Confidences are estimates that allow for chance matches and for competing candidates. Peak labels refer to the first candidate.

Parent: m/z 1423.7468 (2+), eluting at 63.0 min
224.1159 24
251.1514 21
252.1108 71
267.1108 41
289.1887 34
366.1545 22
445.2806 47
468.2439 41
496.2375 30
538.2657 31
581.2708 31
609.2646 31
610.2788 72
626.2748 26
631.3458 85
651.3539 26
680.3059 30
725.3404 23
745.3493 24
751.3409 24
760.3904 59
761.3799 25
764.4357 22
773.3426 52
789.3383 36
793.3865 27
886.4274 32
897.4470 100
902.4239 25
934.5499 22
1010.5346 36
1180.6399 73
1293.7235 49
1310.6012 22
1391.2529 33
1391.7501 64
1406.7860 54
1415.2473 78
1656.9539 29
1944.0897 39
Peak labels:
- 289.1887: y3 +AAK
- 445.2806: y5 +GV
- 631.3458: y7 +GE
- 760.3904: y8 +E
- 897.4470: y9 +H
- 1010.5346: y10 +I
- 1180.6399: y12 +GL
- 1293.7235: y13 +L
- 1656.9539: y16 +HIL
- 626.2748: b5
- 789.3383: b6 +Y
- 902.4239: b7 +I
- 725.3404: b6-CH4SO
- 1391.2529: precursor-CH4SO²⁺
- 224.1159: int(NH-CO)
- 251.1514: int(HI)
- 252.1108: int(NH)
- 267.1108: int(EH)
- 366.1545: int(NHN)
- 1391.7501: precursor-CH4SO²⁺ isotope
Assignment: M[Oxidation]LNHNYIGTEHILLGLIHEGEGVAAK as its M+1 isotope
Certainty: 0.95
PTMs: oxidation on M1 | Cleavages seen: 12 of 25 | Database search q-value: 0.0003 | Protein: ATP-dependent Clp protease ATP-binding subunit ClpC1 (clpC1, A0R574) | Order taken from the database: M1-N5, G8-E10, H11-L13, G15-L16, G20-E21, G22-V23, A24-K26

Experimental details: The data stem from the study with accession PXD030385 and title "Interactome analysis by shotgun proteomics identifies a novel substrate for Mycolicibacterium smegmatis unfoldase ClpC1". Organism of origin: Mycolicibacterium smegmatis MC2 155. Sample conditions: strain: MC2155; treatment: anti-FLAG co-immunoprecipitation. Proteolytic enzyme: trypsin. Which instrument? Q Exactive.